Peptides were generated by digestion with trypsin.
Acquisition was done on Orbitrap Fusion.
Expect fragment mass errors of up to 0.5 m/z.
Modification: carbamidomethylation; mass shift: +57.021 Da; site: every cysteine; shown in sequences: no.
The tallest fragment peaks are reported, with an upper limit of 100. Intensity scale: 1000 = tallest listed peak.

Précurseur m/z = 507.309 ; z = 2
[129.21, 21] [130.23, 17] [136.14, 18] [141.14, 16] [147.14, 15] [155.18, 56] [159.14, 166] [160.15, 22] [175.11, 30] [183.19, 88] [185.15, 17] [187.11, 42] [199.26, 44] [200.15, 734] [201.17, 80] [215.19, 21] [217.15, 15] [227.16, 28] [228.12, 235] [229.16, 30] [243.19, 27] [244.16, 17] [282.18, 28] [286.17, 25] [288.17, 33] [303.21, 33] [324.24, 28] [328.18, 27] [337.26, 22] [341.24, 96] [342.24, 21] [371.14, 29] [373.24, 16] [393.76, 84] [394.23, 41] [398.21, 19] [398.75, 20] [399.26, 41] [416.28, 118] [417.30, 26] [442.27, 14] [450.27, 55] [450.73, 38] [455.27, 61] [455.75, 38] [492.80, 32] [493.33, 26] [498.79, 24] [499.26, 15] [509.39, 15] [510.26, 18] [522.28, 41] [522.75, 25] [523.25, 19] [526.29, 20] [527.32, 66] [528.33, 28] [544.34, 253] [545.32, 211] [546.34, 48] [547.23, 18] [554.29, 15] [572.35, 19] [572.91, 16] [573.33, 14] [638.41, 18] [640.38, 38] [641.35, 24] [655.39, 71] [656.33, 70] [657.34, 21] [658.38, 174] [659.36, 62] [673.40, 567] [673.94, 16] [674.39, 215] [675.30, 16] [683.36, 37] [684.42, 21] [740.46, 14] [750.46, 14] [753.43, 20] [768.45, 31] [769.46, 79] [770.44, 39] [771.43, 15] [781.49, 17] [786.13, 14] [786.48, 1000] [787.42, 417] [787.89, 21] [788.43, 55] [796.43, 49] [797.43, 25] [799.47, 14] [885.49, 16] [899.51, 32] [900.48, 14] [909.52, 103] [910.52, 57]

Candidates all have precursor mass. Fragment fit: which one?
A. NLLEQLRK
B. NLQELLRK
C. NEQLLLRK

Option A, NLLEQLRK. Compare the matched b and y ions: 12 for A, 9 for B and 7 for C.

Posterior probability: 0.99
Explained peaks:
y2+ 303.21
y3+ 416.28
y4+ 544.34
y5+ 673.40
y6+ 786.48
y6++ 393.76
y7+ 899.51
b2+ 228.12
b3+ 341.24
y2-NH3+ 286.17
y3-NH3+ 399.26
y4-NH3+ 527.32
y5-H2O+ 655.39
y6-H2O+ 768.45
y6-NH3+ 769.46
b3-NH3+ 324.24
a2+ 200.15
a6+ 683.36
y3+ iso1 417.30
y4-NH3+ iso1 528.33
y6-NH3+ iso1 770.44
y6+ iso1 787.42
y7+ iso1 900.48